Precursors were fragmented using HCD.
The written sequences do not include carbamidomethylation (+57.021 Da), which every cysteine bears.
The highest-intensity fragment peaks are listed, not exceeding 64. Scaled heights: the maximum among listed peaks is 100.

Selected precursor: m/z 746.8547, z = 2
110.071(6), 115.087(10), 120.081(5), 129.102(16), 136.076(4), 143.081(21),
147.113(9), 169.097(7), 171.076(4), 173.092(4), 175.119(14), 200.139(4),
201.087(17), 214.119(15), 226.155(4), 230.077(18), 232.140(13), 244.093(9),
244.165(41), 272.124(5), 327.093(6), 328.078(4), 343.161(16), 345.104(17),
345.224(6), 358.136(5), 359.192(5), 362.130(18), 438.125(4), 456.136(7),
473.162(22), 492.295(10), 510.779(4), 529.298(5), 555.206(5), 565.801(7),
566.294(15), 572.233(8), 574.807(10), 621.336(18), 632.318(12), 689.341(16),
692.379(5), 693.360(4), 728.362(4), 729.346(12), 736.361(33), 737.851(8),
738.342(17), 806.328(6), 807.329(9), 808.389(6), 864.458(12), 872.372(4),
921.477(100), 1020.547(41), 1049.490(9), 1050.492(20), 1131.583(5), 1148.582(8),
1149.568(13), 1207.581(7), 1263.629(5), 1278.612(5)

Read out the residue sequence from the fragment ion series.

Neutral precursor mass: 1491.695 Da, from m/z 746.8547 at charge 2+.

y ions: C-terminus first, starting mass water plus a proton (19.018):
y1 175.119: +156.101 = R
y2 232.140: +57.021 = G
y3 345.224: +113.084 = L/I
y4 492.295: +147.071 = F
y5 621.336: +129.041 = E
y6 736.361: +115.025 = D
y7 864.458: +128.097 = K
y8 921.477: +57.019 = G
y9 1020.547: +99.070 = V
y11 1263.629: +243.082 = possibly D + Q, or E + N, or G + W (order not shown)
MH+ minus the last y ion: 229.07 = possibly D + N (order not shown)

b ladder (N-terminus first), start = proton (1.007):
b2 230.077: +229.070 = possibly D + N (order not shown)
b3 345.104: +115.027 = D
b4 473.162: +128.058 = Q
b5 572.233: +99.071 = V
b ion 872.372: +300.139 = possibly H + Y, or N + W (order not shown)

These singly charged ions give only part of the sequence: [229.070]DQVGKDEFLGR. I and L are not distinguished.

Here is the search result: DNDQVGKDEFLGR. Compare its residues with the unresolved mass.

229.070 = DN (calculated 229.070)
The peptide's calculated mass is 1491.695 Da.

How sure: almost certain
Peak assignments:
  120.081 imm(F)
  175.119 y1
  230.077 b2
  232.140 y2
  244.093 internal DQ
  327.093 b3-H2O
  328.078 b3-NH3
  343.161 internal DQV
  345.104 b3
  345.224 y3
  358.136 internal NDQ
  456.136 b4-NH3
  473.162 b4
  492.295 y4
  510.779 y9++
  555.206 b5-NH3
  565.801 y10-H2O++
  566.294 y10-NH3++
  572.233 b5
  574.807 y10++
  621.336 y5
  632.318 y11++
  689.341 y12++
  736.361 y6
  737.851 p-H2O++
  738.342 p-NH3++
  864.458 y7
  872.372 b8
  921.477 y8
  1020.547 y9
  1131.583 y10-NH3
  1263.629 y11